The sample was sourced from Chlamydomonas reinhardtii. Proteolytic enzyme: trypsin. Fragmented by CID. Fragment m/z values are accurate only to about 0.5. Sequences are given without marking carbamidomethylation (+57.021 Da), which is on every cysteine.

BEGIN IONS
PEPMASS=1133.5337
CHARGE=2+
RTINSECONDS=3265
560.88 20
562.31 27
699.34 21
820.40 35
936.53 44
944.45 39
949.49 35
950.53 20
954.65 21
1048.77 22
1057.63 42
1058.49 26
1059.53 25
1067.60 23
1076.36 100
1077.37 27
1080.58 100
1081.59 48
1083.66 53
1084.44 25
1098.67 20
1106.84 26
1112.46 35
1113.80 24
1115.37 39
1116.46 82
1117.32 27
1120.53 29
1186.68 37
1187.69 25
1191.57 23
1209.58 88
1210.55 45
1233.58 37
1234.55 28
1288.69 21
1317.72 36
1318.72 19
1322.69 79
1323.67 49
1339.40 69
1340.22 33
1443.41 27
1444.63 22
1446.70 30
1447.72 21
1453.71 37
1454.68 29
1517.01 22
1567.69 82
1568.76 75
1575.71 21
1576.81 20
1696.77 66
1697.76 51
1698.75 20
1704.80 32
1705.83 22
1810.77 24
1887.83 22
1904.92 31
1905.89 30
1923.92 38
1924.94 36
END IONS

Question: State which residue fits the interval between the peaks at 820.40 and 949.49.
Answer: Subtraction gives 129.09, which matches the residue mass of glutamate (E) (129.04).

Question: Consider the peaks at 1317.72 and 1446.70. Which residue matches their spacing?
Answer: The spacing comes out at 128.98. That corresponds to glutamate (E), residue mass 129.04.

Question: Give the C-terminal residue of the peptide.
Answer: It is lysine (K).

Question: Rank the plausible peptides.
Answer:
1) DKVNLENMLEMEEESITNK: 99%

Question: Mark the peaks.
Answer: 1080.58 -> y9 | 1076.36 -> y18^2 | 1209.58 -> y10 | 1567.69 -> y13 | 1322.69 -> y11 | 1568.76 -> y13+i | 1696.77 -> y14 | 1697.76 -> y14+i | 1323.67 -> y11+i | 1081.59 -> y9+i | 1210.55 -> y10+i | 1057.63 -> b9 | 944.45 -> b8 | 1923.92 -> y16 | 1186.68 -> b10 | 1453.71 -> y12 | 1924.94 -> y16+i | 1317.72 -> b11 | 820.40 -> y7 | 949.49 -> y8 | 1704.80 -> b14 | 1904.92 -> b16 | 1905.89 -> b16+i | 1446.70 -> b12 | 1454.68 -> y12+i | 562.31 -> y5 | 1058.49 -> b9+i | 1187.69 -> b10+i | 1191.57 -> y10-H2O | 1705.83 -> b14+i | 1887.83 -> b16-NH3 | 1575.71 -> b13 | 1447.72 -> b12+i | 699.34 -> b6 | 1576.81 -> b13+i | 950.53 -> y8+i | 1318.72 -> b11+i

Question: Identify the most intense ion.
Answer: m/z 1080.58 is assigned as y9, that is, the last 9 residues (MEEESITNK), charge 1+.

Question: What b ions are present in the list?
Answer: b6, b8, b9, b10, b11, b12, b13, b14 and b16.